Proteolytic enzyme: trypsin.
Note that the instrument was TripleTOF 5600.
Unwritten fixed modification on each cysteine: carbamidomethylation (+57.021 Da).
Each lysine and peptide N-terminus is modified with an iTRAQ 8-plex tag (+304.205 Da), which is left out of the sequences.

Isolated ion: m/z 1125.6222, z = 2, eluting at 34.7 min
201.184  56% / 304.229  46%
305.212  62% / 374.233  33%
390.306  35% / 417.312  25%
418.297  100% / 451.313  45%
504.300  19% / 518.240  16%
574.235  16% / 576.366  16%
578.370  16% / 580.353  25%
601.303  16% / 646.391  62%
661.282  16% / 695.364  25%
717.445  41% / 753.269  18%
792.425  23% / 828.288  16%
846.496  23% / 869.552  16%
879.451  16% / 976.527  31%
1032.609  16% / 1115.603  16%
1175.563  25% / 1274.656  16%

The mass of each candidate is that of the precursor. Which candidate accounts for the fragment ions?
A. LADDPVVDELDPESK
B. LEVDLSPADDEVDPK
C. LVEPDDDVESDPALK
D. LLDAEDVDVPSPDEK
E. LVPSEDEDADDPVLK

The answer is D.

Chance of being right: 0.99
Matched peaks:
- 451.313: y1 +K
- 580.353: y2 +E
- 792.425: y4 +PD
- 879.451: y5 +S
- 976.527: y6 +P
- 418.297: b1 +L
- 646.391: b3 +LD
- 717.445: b4 +A
- 846.496: b5 +E
- 1274.656: b9
- 390.306: a1
- 305.212: cleaved tag